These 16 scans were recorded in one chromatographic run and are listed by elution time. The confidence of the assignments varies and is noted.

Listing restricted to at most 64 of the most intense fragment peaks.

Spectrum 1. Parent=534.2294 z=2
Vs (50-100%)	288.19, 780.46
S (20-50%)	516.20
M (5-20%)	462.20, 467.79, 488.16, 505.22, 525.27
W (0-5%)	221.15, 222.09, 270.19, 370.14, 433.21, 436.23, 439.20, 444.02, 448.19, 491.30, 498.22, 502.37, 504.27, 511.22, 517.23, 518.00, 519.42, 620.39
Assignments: 288.19 (y3+ +PGD), 448.19 (y4+ +C[Carbamidomethyl]), 620.39 (b4+), 780.46 (b5+ +C[Carbamidomethyl]), 525.27 (parent-H2O++)
Shortlist:
  [TMT6plex]-DSSTC[Carbamidomethyl]PGD (likely, 65%)
Precursor neutral mass: 1066.444 Da

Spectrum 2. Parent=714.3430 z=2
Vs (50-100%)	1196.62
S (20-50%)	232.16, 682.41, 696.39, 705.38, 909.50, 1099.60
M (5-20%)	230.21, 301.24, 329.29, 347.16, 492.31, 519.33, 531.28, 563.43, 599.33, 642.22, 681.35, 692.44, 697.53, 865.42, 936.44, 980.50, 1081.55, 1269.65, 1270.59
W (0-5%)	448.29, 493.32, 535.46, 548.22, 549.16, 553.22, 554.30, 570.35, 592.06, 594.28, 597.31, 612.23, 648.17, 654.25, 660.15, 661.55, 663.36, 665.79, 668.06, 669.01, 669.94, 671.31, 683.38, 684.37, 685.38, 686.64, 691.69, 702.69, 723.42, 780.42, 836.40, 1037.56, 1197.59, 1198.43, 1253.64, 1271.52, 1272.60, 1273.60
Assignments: 232.16 (y2+ +GR), 347.16 (y3+ +N[Deamidated]), 448.29 (y4+ +T), 519.33 (y5+ +A), 865.42 (y8+ +C[Carbamidomethyl]GE), 936.44 (y9+ +A), 1099.60 (y10+ +Y), 329.29 (b1+ +[TMT6plex]-V), 492.31 (b2+ +Y), 563.43 (b3+ +A), 723.42 (b4+ +C[Carbamidomethyl]), 780.42 (b5+ +G), 909.50 (b6+ +E), 980.50 (b7+ +A), 1081.55 (b8+ +T), 1196.62 (b9+ +N[Deamidated]), 1253.64 (b10+ +G), 301.24 (a1+), 535.46 (a3+), 705.38 (y7+ or b4-H2O+), 493.32 (b2+ isotope), 1197.59 (b9+ isotope)
Shortlist:
  [TMT6plex]-VYAC[Carbamidomethyl]GEATN[Deamidated]GR (near certain, 99%)
Calculated mass: 1426.6714 Da; Share of listed intensity explained: 57%; Precursor neutral mass: 1426.671 Da

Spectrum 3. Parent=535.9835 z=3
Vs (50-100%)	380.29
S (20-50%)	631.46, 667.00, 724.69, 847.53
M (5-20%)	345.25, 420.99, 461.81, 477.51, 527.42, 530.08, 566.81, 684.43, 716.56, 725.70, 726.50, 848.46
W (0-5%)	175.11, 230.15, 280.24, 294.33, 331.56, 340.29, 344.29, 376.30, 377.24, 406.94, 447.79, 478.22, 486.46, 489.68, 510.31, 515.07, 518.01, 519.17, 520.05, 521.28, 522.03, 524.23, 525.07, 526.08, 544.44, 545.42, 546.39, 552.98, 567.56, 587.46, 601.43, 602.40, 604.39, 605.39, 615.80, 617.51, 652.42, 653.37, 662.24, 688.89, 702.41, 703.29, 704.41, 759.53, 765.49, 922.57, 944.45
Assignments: 175.11 (y1+ +R), 345.25 (y3+ +AV), 684.43 (y6+ +PLE), 847.53 (y7+ +Y), 759.53 (b3+ +[TMT6plex]-K[TMT6plex]GD), 380.29 (b3++), 461.81 (b4++ +Y), 566.81 (b6++ +PL), 631.46 (b7++ +E), 667.00 (b8++ +A), 716.56 (b9++ +V), 530.08 (parent-H2O+++), 848.46 (y7+ isotope)
Shortlist:
  [TMT6plex]-K[TMT6plex]GDYPLEAVR (near certain, 99%)
Calculated mass: 1604.9292 Da; Share of listed intensity explained: 58%; Precursor neutral mass: 1604.929 Da; Cleavage: one end was not made by the enzyme

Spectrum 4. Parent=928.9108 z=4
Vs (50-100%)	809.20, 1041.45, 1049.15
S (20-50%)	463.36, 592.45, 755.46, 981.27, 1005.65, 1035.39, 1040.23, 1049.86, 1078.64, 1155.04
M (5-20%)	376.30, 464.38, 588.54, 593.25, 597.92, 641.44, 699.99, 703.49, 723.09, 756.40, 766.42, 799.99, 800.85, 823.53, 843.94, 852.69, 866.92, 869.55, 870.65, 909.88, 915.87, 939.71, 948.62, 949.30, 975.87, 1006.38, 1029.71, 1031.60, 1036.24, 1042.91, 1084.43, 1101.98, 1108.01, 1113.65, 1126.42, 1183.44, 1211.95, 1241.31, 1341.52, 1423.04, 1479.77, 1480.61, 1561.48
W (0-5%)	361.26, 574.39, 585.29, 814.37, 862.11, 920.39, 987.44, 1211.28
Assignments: 376.30 (y1+ +K[TMT6plex]), 463.36 (y2+ +S), 592.45 (y3+ +E), 755.46 (y4+ +Y), 869.55 (y5+ +N), 703.49 (y11++), 809.20 (y14++ +PGG), 852.69 (y15++ +S), 909.88 (y16++ +N), 1031.60 (b8+), 597.92 (b9++ +Y), 641.44 (b10++ +S), 766.42 (b12++ +YS), 823.53 (b13++ +N), 866.92 (b14++ +S), 948.62 (b15++ +Y), 1005.65 (b16++ +N), 1049.15 (b17++ +S), 1423.04 (b26++), 1479.77 (b27++ +N), 1561.48 (b28++ +Y), 1040.23 (b17-H2O++), 1126.42 (b19++ or y20-H2O++), 1341.52 (y23++ or b25++), 464.38 (y2+ isotope), 593.25 (y3+ isotope), 756.40 (y4+ isotope), 870.65 (y5+ isotope)
Shortlist:
  [TMT6plex]-GYN[Deamidated]HGQGSYSYSNSYNSPGGGGGSDYNYESK[TMT6plex] (toss-up, 60%)
  [TMT6plex]-GYNHGQ[Deamidated]GSYSYSNSYNSPGGGGGSDYNYESK[TMT6plex] (long shot, 30%)
Too few site-determining ions to place the modification firmly.
Precursor neutral mass: 3711.614 Da

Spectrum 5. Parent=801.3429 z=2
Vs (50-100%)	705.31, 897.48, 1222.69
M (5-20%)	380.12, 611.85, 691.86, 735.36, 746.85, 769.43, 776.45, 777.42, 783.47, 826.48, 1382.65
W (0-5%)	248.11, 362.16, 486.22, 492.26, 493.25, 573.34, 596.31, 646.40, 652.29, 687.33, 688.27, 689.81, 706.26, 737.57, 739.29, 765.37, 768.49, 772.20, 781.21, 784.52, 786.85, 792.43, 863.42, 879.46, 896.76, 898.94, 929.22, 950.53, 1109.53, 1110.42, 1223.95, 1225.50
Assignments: 380.12 (y3+ +C[Carbamidomethyl]SN), 493.25 (y4+ +I), 705.31 (y6+ +PD), 776.45 (y7+ +A), 863.42 (y8+ +S), 739.29 (b4+), 826.48 (b5+ +S), 897.48 (b6+ +A), 1109.53 (b8+ +PD), 1222.69 (b9+ +I), 1382.65 (b10+ +C[Carbamidomethyl]), 362.16 (y3-H2O+), 687.33 (y6-H2O+), 879.46 (b6-H2O+), 792.43 (parent-H2O++), 706.26 (y6+ isotope), 777.42 (y7+ isotope)
Shortlist:
  [TMT6plex]-FDC[Carbamidomethyl]SSAPDIC[Carbamidomethyl]SN (near certain, 99%)
Calculated mass: 1600.6700 Da; Share of listed intensity explained: 78%; Precursor neutral mass: 1600.671 Da; Cleavage: one end was not made by the enzyme

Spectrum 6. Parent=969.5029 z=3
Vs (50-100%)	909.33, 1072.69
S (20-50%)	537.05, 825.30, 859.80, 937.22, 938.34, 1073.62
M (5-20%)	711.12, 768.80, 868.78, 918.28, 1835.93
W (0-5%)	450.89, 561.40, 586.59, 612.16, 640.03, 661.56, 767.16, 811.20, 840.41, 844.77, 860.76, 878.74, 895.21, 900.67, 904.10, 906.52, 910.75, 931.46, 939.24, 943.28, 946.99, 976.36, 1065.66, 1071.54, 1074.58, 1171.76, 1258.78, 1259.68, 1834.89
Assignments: 561.40 (y3+ +GQK[TMT6plex]), 1072.69 (y8+), 537.05 (y8++), 1258.78 (y10+ +SV), 840.41 (b6+), 937.22 (b7+ +P), 661.56 (b11++), 711.12 (b12++ +V), 768.80 (b13++ +D), 825.30 (b14++ +I), 868.78 (b15++ +S), 1834.89 (b16+ +V), 918.28 (b16++), 859.80 (b15-H2O++), 1073.62 (y8+ isotope), 1259.68 (y10+ isotope)
Shortlist:
  [TMT6plex]-AAHDESPGNNVVDISVPPTTDGQK[TMT6plex] (near certain, 99%)
Calculated mass: 2905.4823 Da; Share of listed intensity explained: 61%; Precursor neutral mass: 2905.487 Da

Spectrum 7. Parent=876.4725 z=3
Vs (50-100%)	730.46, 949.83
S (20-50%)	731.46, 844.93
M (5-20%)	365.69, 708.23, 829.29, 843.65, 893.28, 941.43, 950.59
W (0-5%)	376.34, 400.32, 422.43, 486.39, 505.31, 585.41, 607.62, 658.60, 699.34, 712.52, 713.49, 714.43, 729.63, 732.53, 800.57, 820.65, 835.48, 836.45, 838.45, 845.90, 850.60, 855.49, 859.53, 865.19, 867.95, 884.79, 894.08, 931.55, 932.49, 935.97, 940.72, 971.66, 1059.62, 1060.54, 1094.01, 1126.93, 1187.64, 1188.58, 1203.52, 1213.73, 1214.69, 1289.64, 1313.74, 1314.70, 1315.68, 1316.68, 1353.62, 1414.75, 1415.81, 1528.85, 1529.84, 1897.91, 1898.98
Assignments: 376.34 (y1+ +K[TMT6plex]), 505.31 (y2+ +E), 730.46 (y4+ +PQ), 365.69 (y4++), 843.65 (y5+ +I), 971.66 (y6+ +Q), 1213.73 (y8+ +NQ), 585.41 (b4+), 800.57 (b7+ +GAS), 931.55 (b8+ +M), 1059.62 (b9+ +Q), 1187.64 (b10+ +Q), 1315.68 (b11+ +Q), 658.60 (b11++), 1414.75 (b12+ +V), 708.23 (b12++), 1528.85 (b13+ +N), 829.29 (b14++ +Q), 893.28 (b15++ +Q), 949.83 (b16++ +I), 940.72 (b16-H2O++), 731.46 (y4+ isotope), 932.49 (b8+ isotope), 1060.54 (b9+ isotope), 1214.69 (y8+ isotope), 1316.68 (b11+ isotope), 1415.81 (b12+ isotope), 1529.84 (b13+ isotope)
Shortlist:
  [TMT6plex]-GNALGASMQQQVNQQIPQEK[TMT6plex] (near certain, 99%)
Calculated mass: 2626.3903 Da; Share of listed intensity explained: 67%; Precursor neutral mass: 2626.396 Da; Cleavage: one end was not made by the enzyme

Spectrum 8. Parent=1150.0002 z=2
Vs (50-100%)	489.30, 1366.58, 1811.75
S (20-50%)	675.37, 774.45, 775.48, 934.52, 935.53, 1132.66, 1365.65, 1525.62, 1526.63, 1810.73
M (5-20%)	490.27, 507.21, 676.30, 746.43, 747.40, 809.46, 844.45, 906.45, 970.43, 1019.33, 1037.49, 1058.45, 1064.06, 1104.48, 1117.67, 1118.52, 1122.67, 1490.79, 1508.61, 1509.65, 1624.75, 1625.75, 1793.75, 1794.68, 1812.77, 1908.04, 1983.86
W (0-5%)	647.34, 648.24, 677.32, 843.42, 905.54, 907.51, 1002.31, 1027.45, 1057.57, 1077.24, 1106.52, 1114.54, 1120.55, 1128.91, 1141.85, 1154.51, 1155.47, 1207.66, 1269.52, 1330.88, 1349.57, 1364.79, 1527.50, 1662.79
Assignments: 507.21 (y4+), 970.43 (y8+), 1057.57 (y9+ +S), 1154.51 (y10+ +P), 1365.65 (y12+ +PN), 1525.62 (y13+ +C[Carbamidomethyl]), 1624.75 (y14+ +V), 1810.73 (y15+ +W), 489.30 (b3+ +[TMT6plex]-SGD), 675.37 (b4+ +W), 774.45 (b5+ +V), 934.52 (b6+ +C[Carbamidomethyl]), 1508.61 (y13-NH3+), 1793.75 (y15-NH3+), 647.34 (a4+), 746.43 (a5+), 906.45 (a6+), 1117.67 (a8+), 676.30 (b4+ isotope), 935.53 (b6+ isotope), 1155.47 (y10+ isotope), 1509.65 (y13-NH3+ isotope)
Shortlist:
  [TMT6plex]-SGDWVC[Carbamidomethyl]PNPSC[Carbamidomethyl]GN[Deamidated]MNFAR (long shot, 35%)
  [TMT6plex]-SGDWVC[Carbamidomethyl]PN[Deamidated]PSC[Carbamidomethyl]GNMNFAR (long shot, 5%)
Too few site-determining ions to place the modification firmly.
Precursor neutral mass: 2297.986 Da

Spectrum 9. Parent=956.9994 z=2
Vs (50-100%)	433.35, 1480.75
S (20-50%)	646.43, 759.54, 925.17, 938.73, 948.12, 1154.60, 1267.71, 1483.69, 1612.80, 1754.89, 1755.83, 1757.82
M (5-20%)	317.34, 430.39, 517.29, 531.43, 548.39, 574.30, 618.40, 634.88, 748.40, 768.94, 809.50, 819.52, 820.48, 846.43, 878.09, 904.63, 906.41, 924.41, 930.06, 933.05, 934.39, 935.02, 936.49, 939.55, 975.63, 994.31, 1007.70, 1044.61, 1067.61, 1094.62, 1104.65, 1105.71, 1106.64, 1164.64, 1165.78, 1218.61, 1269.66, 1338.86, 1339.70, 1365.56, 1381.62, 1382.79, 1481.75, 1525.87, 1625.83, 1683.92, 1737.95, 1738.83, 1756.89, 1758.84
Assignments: 433.35 (y2+ +GK[TMT6plex]), 548.39 (y3+ +D), 809.50 (y5+ +NF), 1067.61 (y7+ +EE), 1154.60 (y8+ +S), 1267.71 (y9+ +L), 1483.69 (y11+ +SE), 317.34 (b1+ +[TMT6plex]-S), 430.39 (b2+ +L), 517.29 (b3+ +S), 646.43 (b4+ +E), 759.54 (b5+ +L), 846.43 (b6+ +S), 975.63 (b7+ +E), 1104.65 (b8+ +E), 1218.61 (b9+ +N), 1480.75 (b11+ +FD), 531.43 (y3-NH3+), 618.40 (a4+), 948.12 (parent-H2O++), 1105.71 (b8+ isotope), 1481.75 (b11+ isotope)
Shortlist:
  [TMT6plex]-SLSELSEENFDGK[TMT6plex] (near certain, 99%)
Calculated mass: 1911.9831 Da; Share of listed intensity explained: 46%; Precursor neutral mass: 1911.984 Da; Cleavage: one end was not made by the enzyme

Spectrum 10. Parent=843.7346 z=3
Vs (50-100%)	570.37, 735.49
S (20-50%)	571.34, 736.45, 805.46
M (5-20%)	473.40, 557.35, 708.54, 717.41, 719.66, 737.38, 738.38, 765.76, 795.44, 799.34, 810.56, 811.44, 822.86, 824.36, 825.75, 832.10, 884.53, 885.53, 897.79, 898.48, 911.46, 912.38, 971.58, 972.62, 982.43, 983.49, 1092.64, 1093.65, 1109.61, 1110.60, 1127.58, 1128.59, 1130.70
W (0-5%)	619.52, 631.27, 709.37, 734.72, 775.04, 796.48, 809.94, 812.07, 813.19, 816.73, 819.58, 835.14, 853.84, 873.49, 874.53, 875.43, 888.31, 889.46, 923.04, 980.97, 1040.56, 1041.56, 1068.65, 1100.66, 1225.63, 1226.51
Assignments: 473.40 (y5+), 570.37 (y6+ +P), 737.38 (y7+ +S[Phospho]), 824.36 (y8+ +S), 911.46 (y9+ +S), 982.43 (y10+ +A), 719.66 (y15++), 735.49 (b5+), 1092.64 (b8+ +PPY), 809.94 (b14++), 884.53 (y10-H3PO4+), 717.41 (b5-H2O+), 765.76 (b13-H2O++), 971.58 (b17-H2O++), 1100.66 (b21-H3PO4++), 571.34 (y6+ isotope), 736.45 (b5+ isotope), 738.38 (y7+ isotope), 912.38 (y9+ isotope), 983.49 (y10+ isotope)
Shortlist:
  [TMT6plex]-SMSSIPPYPASSLASSS[Phospho]PPGSGR (very likely, 85%)
  [TMT6plex]-SMSSIPPYPASSLASS[Phospho]SPPGSGR (long shot, 5%)
Too few site-determining ions to place the modification firmly.
Calculated mass: 2528.1821 Da; Share of listed intensity explained: 54%; Precursor neutral mass: 2528.182 Da

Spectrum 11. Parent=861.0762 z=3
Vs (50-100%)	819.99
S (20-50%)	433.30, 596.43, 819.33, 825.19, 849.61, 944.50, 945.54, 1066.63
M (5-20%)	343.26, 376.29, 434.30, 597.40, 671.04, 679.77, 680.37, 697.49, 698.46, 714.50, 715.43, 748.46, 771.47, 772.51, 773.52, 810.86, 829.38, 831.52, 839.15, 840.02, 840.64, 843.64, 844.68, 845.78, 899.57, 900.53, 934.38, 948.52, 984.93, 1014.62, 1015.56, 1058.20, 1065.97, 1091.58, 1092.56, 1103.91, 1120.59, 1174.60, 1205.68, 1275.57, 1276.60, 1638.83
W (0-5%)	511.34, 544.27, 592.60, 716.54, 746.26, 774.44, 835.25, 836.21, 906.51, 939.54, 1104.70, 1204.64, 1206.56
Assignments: 376.29 (y1+ +K[TMT6plex]), 433.30 (y2+ +G), 596.43 (y3+ +Y), 697.49 (y4+ +T), 944.50 (y6+ +SC[Carbamidomethyl]), 1091.58 (y7+ +F), 1205.68 (y8+ +N), 343.26 (b1+ +[TMT6plex]-L), 511.34 (b3+ +PA), 899.57 (b6+ +DC[Carbamidomethyl]I), 1014.62 (b7+ +D), 1174.60 (b8+ +C[Carbamidomethyl]), 1275.57 (b9+ +T), 819.33 (b12++ +TNF), 1103.91 (b17++), 679.77 (b10-H2O++), 1065.97 (b16-H2O++), 934.38 (b14-H2O++ or b14-NH3++), 984.93 (b15-H2O++ or b15-NH3++), 434.30 (y2+ isotope), 597.40 (y3+ isotope), 698.46 (y4+ isotope), 900.53 (b6+ isotope), 945.54 (y6+ isotope), 1015.56 (b7+ isotope), 1092.56 (y7+ isotope), 1206.56 (y8+ isotope), 1276.60 (b9+ isotope)
Shortlist:
  [TMT6plex]-LPADC[Carbamidomethyl]IDC[Carbamidomethyl]TTNFSC[Carbamidomethyl]TYGK[TMT6plex] (near certain, 99%)
Calculated mass: 2580.2064 Da; Share of listed intensity explained: 44%; Precursor neutral mass: 2580.207 Da

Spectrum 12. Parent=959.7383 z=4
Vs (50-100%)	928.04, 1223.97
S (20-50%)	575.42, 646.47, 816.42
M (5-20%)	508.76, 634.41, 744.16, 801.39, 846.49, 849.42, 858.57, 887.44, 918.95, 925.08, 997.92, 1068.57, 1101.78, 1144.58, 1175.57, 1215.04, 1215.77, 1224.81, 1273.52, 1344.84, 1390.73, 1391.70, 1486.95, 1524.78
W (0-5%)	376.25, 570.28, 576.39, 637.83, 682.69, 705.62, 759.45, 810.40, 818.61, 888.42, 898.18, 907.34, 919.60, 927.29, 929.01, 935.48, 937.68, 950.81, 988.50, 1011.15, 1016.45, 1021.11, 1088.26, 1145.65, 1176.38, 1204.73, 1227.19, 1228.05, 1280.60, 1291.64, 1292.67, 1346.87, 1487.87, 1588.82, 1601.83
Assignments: 376.25 (y1+ +K[TMT6plex]), 634.41 (y3+ +EE), 846.49 (y5+ +PD), 1486.95 (y9+), 744.16 (y9++), 858.57 (y11++ +NN[Deamidated]), 1101.78 (y15++), 1223.97 (y17++ +PF), 816.42 (y17+++), 849.42 (y18+++ +V), 1346.87 (y19++ +F), 575.42 (b3+ +[TMT6plex]-ESE), 759.45 (b5+ +PS), 887.44 (b6+ +Q), 1016.45 (b7+ +E), 1144.58 (b8+ +Q), 1291.64 (b9+ +F), 646.47 (b9++), 1390.73 (b10+ +V), 997.92 (b22+++), 1068.57 (b24+++ +PD), 988.50 (a7+), 1175.57 (b18++ or y16++), 1215.04 (y17-H2O++ or y17-NH3++), 576.39 (b3+ isotope), 888.42 (b6+ isotope), 1145.65 (b8+ isotope), 1292.67 (b9+ isotope), 1391.70 (b10+ isotope)
Shortlist:
  [TMT6plex]-ESEPSQEQFVPFYEGHNN[Deamidated]GLLK[TMT6plex]PDEEK[TMT6plex] (very likely, 95%)
Calculated mass: 3834.9197 Da; Share of listed intensity explained: 61%; Precursor neutral mass: 3834.924 Da

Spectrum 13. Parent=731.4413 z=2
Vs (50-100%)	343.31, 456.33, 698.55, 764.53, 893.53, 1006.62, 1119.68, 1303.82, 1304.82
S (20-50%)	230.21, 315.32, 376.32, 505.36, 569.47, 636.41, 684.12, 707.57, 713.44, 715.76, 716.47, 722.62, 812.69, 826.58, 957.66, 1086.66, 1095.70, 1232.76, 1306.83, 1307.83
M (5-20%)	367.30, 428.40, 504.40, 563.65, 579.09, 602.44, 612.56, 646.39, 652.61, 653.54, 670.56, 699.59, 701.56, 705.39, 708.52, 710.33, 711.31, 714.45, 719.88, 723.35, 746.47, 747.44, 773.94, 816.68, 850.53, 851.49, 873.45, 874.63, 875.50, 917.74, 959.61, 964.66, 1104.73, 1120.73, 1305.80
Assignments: 376.32 (y1+ +K[TMT6plex]), 505.36 (y2+ +Q[Deamidated]), 636.41 (y3+ +M), 764.53 (y4+ +Q), 893.53 (y5+ +E), 1006.62 (y6+ +L), 1119.68 (y7+ +I), 343.31 (b1+ +[TMT6plex]-L), 456.33 (b2+ +I), 569.47 (b3+ +L), 698.55 (b4+ +E), 826.58 (b5+ +Q), 957.66 (b6+ +M), 1086.66 (b7+ +Q[Deamidated]), 746.47 (y4-H2O+), 747.44 (y4-NH3+), 875.50 (y5-H2O+), 315.32 (a1+), 428.40 (a2+), 670.56 (a4+), 722.62 (parent-H2O++), 699.59 (b4+ isotope), 1120.73 (y7+ isotope)
Shortlist:
  [TMT6plex]-LILEQMQ[Deamidated]K[TMT6plex] (near certain, 99%)
Calculated mass: 1460.8678 Da; Share of listed intensity explained: 54%; Precursor neutral mass: 1460.868 Da

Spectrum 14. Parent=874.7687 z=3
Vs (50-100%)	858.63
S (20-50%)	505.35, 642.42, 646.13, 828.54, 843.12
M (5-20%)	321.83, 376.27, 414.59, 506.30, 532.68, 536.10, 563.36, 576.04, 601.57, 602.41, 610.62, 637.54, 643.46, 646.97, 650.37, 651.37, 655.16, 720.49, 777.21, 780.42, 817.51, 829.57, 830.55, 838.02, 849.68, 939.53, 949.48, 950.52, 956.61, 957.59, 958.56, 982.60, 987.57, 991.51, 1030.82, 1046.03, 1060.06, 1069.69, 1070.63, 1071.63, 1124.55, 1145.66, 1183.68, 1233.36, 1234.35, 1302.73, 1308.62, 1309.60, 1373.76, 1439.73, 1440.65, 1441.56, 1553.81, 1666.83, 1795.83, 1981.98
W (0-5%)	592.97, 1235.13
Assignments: 376.27 (y1+ +K[TMT6plex]), 505.35 (y2+ +E), 642.42 (y3+ +H), 321.83 (y3++), 828.54 (y4+ +W), 957.59 (y5+ +Q[Deamidated]), 1070.63 (y6+ +L), 536.10 (y6++), 1183.68 (y7+ +L), 780.42 (y11++), 1030.82 (y16++), 563.36 (b3+ +[TMT6plex]-GFE), 650.37 (b4+ +S), 949.48 (b7+ +PSD), 576.04 (b9++ +NS), 1308.62 (b11+ +SA), 1439.73 (b12+ +M), 720.49 (b12++), 939.53 (y5-H2O+), 646.13 (b11-H2O++), 506.30 (y2+ isotope), 643.46 (y3+ isotope), 651.37 (b4+ isotope), 950.52 (b7+ isotope), 958.56 (y5+ isotope), 1071.63 (y6+ isotope)
Shortlist:
  [TMT6plex]-GFESPSDNSSAMLLQ[Deamidated]WHEK[TMT6plex] (very likely, 85%)
  [TMT6plex]-GFESPSDN[Deamidated]SSAMLLQWHEK[TMT6plex] (long shot, 5%)
Too few site-determining ions to place the modification firmly.
Calculated mass: 2621.2837 Da; Share of listed intensity explained: 45%; Precursor neutral mass: 2621.284 Da

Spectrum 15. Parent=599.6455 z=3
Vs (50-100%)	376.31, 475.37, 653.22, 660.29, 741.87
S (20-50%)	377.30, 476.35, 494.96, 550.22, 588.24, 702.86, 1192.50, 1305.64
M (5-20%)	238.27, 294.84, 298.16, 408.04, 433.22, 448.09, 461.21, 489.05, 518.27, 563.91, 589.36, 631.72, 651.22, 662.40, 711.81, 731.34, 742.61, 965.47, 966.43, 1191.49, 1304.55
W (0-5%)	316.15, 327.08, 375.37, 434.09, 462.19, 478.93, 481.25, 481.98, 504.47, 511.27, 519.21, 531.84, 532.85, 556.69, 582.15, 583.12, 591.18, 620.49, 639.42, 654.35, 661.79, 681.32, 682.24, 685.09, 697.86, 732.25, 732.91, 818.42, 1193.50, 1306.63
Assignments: 376.31 (y1+ +K[TMT6plex]), 475.37 (y2+ +V), 238.27 (y2++), 588.24 (y3+ +L), 294.84 (y3++), 408.04 (y5++ +PE), 481.25 (y6++ +F), 550.22 (y7++ +H), 631.72 (y8++ +Y), 660.29 (y9++ +G), 741.87 (y10++ +Y), 494.96 (y10+++), 316.15 (b2+ +EW), 661.79 (b10++), 711.81 (b11++ +V), 298.16 (b2-H2O+), 461.21 (b3-H2O+), 518.27 (b4-H2O+), 681.32 (b5-H2O+), 818.42 (b6-H2O+), 965.47 (b7-H2O+), 1191.49 (b9-H2O+), 1304.55 (b10-H2O+), 377.30 (y1+ isotope), 462.19 (b3-H2O+ isotope), 476.35 (y2+ isotope), 519.21 (b4-H2O+ isotope), 589.36 (y3+ isotope)
Shortlist:
  EWYGYHFPELVK[TMT6plex] (near certain, 99%)
Calculated mass: 1795.9136 Da; Share of listed intensity explained: 62%; Precursor neutral mass: 1795.915 Da

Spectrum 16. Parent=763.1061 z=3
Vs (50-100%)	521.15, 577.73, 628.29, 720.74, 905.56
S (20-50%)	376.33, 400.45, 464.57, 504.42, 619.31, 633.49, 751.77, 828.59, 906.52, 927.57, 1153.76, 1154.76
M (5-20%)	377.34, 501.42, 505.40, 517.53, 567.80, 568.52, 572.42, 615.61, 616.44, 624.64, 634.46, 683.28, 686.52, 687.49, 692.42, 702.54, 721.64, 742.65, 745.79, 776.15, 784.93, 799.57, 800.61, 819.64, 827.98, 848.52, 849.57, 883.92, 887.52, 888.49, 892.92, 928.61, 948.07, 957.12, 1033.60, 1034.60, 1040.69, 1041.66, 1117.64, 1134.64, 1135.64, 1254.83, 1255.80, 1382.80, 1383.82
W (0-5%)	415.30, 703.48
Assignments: 376.33 (y1+ +K[TMT6plex]), 504.42 (y2+ +Q), 633.49 (y3+ +E), 848.52 (y5+ +QS), 905.56 (y6+ +G), 1033.60 (y7+ +Q), 517.53 (y7++), 1134.64 (y8+ +T), 567.80 (y8++), 624.64 (y9++ +L), 501.42 (b3+ +[TMT6plex]-SLA), 572.42 (b4+ +A), 686.52 (b5+ +N), 799.57 (b6+ +L), 400.45 (b6++), 927.57 (b7+ +Q), 464.57 (b7++), 1040.69 (b8+ +L), 521.15 (b8++), 1153.76 (b9+ +L), 577.73 (b9++), 1254.83 (b10+ +T), 628.29 (b10++), 1382.80 (b11+ +Q), 720.74 (b12++ +G), 784.93 (b13++ +Q), 827.98 (b14++ +S), 702.54 (y4-H2O+), 887.52 (y6-H2O+), 888.49 (y6-NH3+), 1117.64 (y8-NH3+), 377.34 (y1+ isotope), 505.40 (y2+ isotope), 634.46 (y3+ isotope), 687.49 (b5+ isotope), 800.61 (b6+ isotope), 906.52 (y6+ isotope), 928.61 (b7+ isotope), 1034.60 (y7+ isotope), 1041.66 (b8+ isotope), 1135.64 (y8+ isotope)
Shortlist:
  [TMT6plex]-SLAANLQLLTQGQSEQK[TMT6plex] (near certain, 99%)
Calculated mass: 2286.2949 Da; Share of listed intensity explained: 71%; Precursor neutral mass: 2286.296 Da

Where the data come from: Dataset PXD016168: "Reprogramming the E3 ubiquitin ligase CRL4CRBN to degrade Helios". The analysed material came from Homo sapiens. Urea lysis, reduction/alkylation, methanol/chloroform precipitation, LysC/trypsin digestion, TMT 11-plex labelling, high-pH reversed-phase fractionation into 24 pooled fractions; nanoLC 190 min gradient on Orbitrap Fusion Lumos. Conditions of this sample: run type: fraction series; strain: Jurkat; material: cells; health: T-cell acute lymphoblastic leukemia cell line; time: 4 hours; tmt channels: vehicle (DMSO) x3, ALV1 1 µM, ALV2 1 µM; fraction: 24. The peptides result from digestion with trypsin. Instrument used: Orbitrap Fusion Lumos. Fragmentation used: CID. Fragment masses are of low resolution, good to about 0.5 m/z.